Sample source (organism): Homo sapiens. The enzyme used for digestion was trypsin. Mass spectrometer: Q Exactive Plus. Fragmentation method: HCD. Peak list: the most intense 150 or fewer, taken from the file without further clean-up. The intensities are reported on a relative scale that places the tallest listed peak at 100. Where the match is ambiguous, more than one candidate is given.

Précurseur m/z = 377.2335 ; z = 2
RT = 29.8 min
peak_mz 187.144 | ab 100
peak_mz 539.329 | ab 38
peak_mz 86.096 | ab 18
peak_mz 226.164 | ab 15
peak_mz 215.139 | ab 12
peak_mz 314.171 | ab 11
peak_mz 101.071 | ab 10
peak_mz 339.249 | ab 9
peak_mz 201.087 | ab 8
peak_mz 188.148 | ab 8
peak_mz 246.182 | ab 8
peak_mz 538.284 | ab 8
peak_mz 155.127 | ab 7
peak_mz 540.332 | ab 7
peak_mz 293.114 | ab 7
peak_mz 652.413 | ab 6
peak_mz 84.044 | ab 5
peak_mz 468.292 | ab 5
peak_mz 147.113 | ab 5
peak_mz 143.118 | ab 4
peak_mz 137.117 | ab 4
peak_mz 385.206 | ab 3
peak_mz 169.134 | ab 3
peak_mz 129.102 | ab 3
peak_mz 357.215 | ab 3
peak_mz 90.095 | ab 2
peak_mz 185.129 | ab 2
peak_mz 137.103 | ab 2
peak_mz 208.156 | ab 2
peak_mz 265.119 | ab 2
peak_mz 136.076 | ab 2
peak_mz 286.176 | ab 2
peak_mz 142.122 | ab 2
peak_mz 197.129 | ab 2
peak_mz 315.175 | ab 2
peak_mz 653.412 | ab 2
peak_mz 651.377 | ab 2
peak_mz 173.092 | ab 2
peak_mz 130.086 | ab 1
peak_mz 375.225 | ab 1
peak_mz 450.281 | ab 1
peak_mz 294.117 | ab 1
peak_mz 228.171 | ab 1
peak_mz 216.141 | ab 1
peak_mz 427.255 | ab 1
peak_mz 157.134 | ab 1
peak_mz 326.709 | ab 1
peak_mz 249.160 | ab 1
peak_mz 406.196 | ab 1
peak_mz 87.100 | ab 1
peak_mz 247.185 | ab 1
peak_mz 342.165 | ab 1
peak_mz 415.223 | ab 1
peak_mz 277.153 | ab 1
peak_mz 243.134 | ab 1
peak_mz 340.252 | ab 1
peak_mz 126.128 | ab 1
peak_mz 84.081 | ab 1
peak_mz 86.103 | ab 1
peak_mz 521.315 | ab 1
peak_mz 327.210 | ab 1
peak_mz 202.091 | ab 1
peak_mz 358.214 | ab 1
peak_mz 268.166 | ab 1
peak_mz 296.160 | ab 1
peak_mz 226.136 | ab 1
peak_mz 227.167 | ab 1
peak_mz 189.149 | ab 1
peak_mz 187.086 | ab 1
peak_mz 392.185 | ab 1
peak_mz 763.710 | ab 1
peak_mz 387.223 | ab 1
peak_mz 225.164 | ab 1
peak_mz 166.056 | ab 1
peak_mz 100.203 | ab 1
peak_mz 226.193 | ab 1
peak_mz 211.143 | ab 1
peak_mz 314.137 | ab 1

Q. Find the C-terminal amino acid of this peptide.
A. K = lysine.

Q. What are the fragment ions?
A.
155.13: y1
226.16: y2
339.25: y3
468.29: y4
539.33: y5
652.41: y6
326.71: y6++
215.14: b2
286.18: b3
415.22: b4
137.12: y1-H2O
450.28: y4-H2O
226.14: y4-NH3++
521.32: y5-H2O
197.13: b2-H2O
268.17: b3-H2O
187.14: a2
387.22: a4
157.13: internal LA-CO
173.09: internal AE-CO
185.13: internal LA
201.09: internal AE
243.13: internal EI
296.16: internal LAE-H2O
314.17: internal LAE
385.21: internal AEIA
427.26: internal LAEI
84.04: imm. E-H2O
86.10: imm. L/I
87.10: imm. L/I isotope
188.15: a2 isotope
189.15: a2 2nd isotope
202.09: internal AE isotope
216.14: b2 isotope
227.17: y2 isotope
315.18: internal LAE isotope
327.21: y6++ isotope
340.25: y3 isotope
540.33: y5 isotope
653.41: y6 isotope

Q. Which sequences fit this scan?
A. {"TLAEIAK[+8.0142]": "firm"}

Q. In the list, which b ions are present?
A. b2, b3 and b4.

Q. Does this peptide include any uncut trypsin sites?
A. Missed sites: 0.

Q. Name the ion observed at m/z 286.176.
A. The ion b3 gives the peak at m/z 286.176; it corresponds to the first 3 residues (TLA), charge 1+.

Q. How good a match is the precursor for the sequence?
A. Since the calculated m/z is 377.2335, the error works out to +0.1 ppm.